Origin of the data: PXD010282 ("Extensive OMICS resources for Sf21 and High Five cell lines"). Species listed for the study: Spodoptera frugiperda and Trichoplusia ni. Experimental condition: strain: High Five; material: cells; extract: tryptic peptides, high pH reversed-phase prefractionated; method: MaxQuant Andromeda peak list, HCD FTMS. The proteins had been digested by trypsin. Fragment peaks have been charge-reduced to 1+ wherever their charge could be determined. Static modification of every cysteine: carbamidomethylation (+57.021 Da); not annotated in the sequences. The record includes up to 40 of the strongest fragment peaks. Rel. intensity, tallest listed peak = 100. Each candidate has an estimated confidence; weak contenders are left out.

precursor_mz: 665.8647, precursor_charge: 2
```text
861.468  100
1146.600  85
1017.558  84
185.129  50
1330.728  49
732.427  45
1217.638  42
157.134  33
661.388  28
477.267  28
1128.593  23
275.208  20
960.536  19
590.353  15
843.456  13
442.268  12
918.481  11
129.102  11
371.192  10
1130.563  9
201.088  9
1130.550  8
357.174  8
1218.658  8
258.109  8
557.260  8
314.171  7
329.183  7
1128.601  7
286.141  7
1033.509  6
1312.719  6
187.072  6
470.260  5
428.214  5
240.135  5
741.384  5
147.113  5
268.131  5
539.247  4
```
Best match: LAEGVEAAISDKK (confidence 99%)
PTMs: none
Calculated monoisotopic mass: 1329.7140 Da
Error: +0.6 ppm
Matched intensity: 88%
Backbone bonds with an ion: 11 of 12
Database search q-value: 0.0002
Protein: FACT complex subunit (LOC113504542, A0A7E5WQQ8)
Residues: 221-233
Neutral mass: 1329.715 Da
Interpreted peaks:
y1: 147.113
y2: 275.208
y4: 477.267
y5: 590.353
y6: 661.388
y7: 732.427
y8: 861.468
y9: 960.536
y10: 1017.558
y11: 1146.600
y12: 1217.638
b2: 185.129
b3: 314.171
b4: 371.192
b5: 470.260
b8: 741.384
y1-H2O: 129.102
y8-H2O: 843.456
y11-H2O: 1128.593
a2: 157.134
a5: 442.268
prec: 1330.728
int. EG: 187.072
int. AE: 201.088
int. AEG: 258.109
int. EGV-H2O: 268.131
int. EGV: 286.141